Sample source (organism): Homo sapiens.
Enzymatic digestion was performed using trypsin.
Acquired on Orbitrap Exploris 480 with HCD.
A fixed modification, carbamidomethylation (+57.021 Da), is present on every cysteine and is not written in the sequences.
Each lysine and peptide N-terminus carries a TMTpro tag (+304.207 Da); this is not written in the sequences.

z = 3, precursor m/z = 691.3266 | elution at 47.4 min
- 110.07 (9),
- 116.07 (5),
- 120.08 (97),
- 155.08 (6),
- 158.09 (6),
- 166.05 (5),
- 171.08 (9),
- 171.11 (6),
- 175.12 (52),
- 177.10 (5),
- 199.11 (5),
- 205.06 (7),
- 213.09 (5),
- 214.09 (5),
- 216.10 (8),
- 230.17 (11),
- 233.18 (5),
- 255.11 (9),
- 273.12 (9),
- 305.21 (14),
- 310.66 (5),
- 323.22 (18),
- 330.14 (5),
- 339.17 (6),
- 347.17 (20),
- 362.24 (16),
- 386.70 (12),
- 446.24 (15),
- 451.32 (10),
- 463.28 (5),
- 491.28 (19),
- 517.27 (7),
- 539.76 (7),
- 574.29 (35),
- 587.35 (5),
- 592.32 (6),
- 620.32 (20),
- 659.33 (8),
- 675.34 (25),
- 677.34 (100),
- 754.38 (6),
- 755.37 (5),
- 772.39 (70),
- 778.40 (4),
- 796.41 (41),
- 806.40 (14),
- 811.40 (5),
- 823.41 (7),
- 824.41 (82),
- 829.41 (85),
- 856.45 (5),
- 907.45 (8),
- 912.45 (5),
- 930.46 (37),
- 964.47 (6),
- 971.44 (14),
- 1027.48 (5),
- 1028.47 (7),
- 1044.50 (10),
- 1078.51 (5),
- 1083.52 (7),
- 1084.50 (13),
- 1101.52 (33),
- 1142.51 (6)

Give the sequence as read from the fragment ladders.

The neutral mass of the precursor (m/z 691.3266, 3+) is 2070.958 Da.

y series, C-terminal end first, starting from the mass of water plus a proton (19.018):
y1 175.12: +156.10 = R
y3 347.17: +172.05 = a gap that could be D + G
y4 446.24: +99.07 = V
y5 517.27: +71.03 = A
y6 574.29: +57.02 = G
y7 675.34: +101.05 = T
y8 772.39: +97.05 = P
y9 829.41: +57.02 = G
y10 930.46: +101.05 = T
y11 1044.50: +114.04 = N
y12 1101.52: +57.02 = G
MH+ exceeds the last y ion by 970.45, corresponding to residues left unassigned

Starting from a proton (1.007), the b series reads from the N-terminus:
b1 362.24: +361.23 = G with the terminal +304.21
b2 491.28: +129.04 = E
b3 620.32: +129.04 = possibly E
b4 677.34: +57.02 = G
b5 824.41: +147.07 = F
b6 971.44: +147.03 = M(+15.99)
b7 1028.47: +57.03 = G
b8 1142.51: +114.04 = N

What the steps support is GE[gap 129.04]GFM[Oxidation]GNTGPTGAV[gap 172.05]R; they leave the rest open.

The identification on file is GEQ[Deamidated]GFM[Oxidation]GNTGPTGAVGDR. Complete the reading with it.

Gap 129.04 -> Q[Deamidated] (129.043)
Gap 172.05 -> GD (172.048)
The whole peptide comes to 2070.960 Da, against 2070.958 measured.

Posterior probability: 0.99
Fragment annotation:
y1: 175.12
y3: 347.17
y4: 446.24
y5: 517.27
y6: 574.29
y7: 675.34
y8: 772.39
y8++: 386.70
y9: 829.41
y10: 930.46
y11: 1044.50
y12: 1101.52
b1: 362.24
b2: 491.28
b3: 620.32
b4: 677.34
b5: 824.41
b6: 971.44
b7: 1028.47
b8: 1142.51
y1-NH3: 158.09
y2-NH3: 273.12
y3-NH3: 330.14
y8-H2O: 754.38
y8-NH3: 755.37
y9-H2O: 811.40
y10-H2O: 912.45
y11-NH3: 1027.48
y12-H2O: 1083.52
y12-NH3: 1084.50
b4-H2O: 659.33
b5-H2O: 806.40
b6-CH4SO: 907.45
b7-CH4SO: 964.47
b8-CH4SO: 1078.51
a2: 463.28
a3: 592.32
a5: 796.41
internal-GP: 155.08
internal-AV: 171.11
internal-PT: 199.11
internal-M[Oxidation]G: 205.06
internal-NT: 216.10
imm F: 120.08
whole tag: 305.21